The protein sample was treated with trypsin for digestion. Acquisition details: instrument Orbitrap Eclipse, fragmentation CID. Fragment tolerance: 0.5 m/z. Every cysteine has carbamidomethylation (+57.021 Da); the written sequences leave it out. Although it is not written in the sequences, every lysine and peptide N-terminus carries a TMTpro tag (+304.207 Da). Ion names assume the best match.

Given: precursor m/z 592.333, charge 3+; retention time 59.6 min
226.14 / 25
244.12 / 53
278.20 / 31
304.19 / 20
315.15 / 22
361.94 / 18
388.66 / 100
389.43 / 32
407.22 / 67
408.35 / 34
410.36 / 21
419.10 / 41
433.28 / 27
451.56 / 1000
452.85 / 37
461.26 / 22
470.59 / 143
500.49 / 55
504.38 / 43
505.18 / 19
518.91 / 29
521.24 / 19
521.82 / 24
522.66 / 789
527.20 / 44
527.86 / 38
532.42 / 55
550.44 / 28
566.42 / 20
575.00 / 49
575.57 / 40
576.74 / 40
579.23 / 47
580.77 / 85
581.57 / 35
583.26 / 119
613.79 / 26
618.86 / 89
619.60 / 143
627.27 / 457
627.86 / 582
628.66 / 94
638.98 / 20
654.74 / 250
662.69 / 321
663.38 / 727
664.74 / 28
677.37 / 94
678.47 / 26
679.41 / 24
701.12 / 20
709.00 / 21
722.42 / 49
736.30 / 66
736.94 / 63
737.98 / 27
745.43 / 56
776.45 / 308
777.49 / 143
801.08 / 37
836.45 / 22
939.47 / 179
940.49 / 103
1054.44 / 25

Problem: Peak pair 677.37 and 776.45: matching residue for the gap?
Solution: A residue mass of 99.07, that of valine (V), matches the observed gap of 99.08.

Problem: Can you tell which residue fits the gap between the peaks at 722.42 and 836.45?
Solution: The interval measures 114.03 and matches asparagine (N), residue mass 114.04.

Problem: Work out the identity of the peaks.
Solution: 226.14 [y(1)^2] | 388.66 [b(5)^2] | 433.28 [y(1)-H2O] | 461.26 [b(6)-H2O^2] | 470.59 [b(6)^2] | 500.49 [y(6)^2] | 504.38 [y(2)-H2O] | 583.26 [b(8)-H2O^2 or b(8)-NH3^2] | 627.27 [b(9)^2] | 662.69 [b(10)^2] | 677.37 [b(4)] | 678.47 [b(4) M+1] | 722.42 [y(4)] | 776.45 [b(5)] | 777.49 [b(5) M+1] | 836.45 [y(5)] | 939.47 [b(6)] | 940.49 [b(6) M+1]

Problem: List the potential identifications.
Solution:
- AATEVYNEAAK, probability 99%